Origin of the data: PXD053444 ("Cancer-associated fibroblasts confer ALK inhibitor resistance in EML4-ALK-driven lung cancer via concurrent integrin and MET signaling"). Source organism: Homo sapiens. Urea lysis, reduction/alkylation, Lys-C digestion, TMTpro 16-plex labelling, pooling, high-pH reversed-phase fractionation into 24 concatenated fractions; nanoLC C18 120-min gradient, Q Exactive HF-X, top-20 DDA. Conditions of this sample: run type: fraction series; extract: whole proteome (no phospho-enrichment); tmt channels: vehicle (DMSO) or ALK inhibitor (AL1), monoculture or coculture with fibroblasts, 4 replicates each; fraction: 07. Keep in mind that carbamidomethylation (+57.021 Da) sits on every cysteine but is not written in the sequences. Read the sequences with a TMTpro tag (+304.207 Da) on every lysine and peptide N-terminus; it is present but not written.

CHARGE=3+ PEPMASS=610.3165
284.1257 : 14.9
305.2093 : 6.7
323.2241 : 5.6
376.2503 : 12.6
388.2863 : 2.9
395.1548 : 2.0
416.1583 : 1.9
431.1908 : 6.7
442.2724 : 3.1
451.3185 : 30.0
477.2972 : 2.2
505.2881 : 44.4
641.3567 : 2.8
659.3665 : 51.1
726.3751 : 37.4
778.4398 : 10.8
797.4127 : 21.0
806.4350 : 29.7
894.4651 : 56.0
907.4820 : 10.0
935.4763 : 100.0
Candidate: AEPGFEPADCK [99%]
Theoretical neutral mass: 1827.9322 Da | Mass error: -2.5 ppm | Share of listed intensity explained: 95% | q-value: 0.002 | Source protein: CCAAT/enhancer-binding protein beta (CEBPB, P17676) | Neutral mass: 1827.928 Da | Residues whose order the peaks leave open: P3-G4, D9-C10
Annotation: 451.3185 y1; 726.3751 y3; 797.4127 y4; 894.4651 y5; 376.2503 b1; 505.2881 b2; 659.3665 b4; 806.4350 b5; 935.4763 b6; 641.3567 b4-H2O; 477.2972 a2; 778.4398 a5; 907.4820 a6; 284.1257 int EPG; 431.1908 int EPGF